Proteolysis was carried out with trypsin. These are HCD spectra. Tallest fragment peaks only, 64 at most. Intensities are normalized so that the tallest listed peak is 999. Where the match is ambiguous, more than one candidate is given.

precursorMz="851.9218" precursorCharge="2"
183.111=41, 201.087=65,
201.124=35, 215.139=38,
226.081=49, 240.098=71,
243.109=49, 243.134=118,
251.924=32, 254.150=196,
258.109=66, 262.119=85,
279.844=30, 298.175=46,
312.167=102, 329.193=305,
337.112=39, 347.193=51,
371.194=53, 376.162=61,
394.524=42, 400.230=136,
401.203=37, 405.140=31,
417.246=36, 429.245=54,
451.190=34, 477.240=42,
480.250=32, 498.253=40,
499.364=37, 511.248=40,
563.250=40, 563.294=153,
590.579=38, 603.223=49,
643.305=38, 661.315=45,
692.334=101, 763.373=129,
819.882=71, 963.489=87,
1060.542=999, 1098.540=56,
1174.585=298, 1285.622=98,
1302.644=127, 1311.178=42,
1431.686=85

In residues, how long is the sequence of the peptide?
It has 16 residues.

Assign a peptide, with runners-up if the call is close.
ASLEQNPLSAEYAPGR 99%

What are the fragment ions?
183.11 -> SL-H2O internal, 201.09 -> AE internal, 201.12 -> SL internal, 215.14 -> LE-CO internal, 240.10 -> EQ-H2O internal, 243.11 -> QN internal, 243.13 -> LE internal, 254.15 -> b3-H2O, 258.11 -> EQ internal, 298.18 -> PLS internal, 312.17 -> y3-NH3, 329.19 -> y3, 371.19 -> LEQ internal, 400.23 -> y4, 401.20 -> b4, 498.25 -> PLSAE internal, 511.25 -> b5-H2O, 563.29 -> y5, 643.31 -> b6, 661.32 -> PLSAEY internal, 692.33 -> y6, 763.37 -> y7, 963.49 -> y9, 1060.54 -> y10, 1174.59 -> y11, 1302.64 -> y12, 1431.69 -> y13

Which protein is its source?
Indolepyruvate oxidoreductase subunit IorA (CT0114, Q8KG54), residues 181 to 196.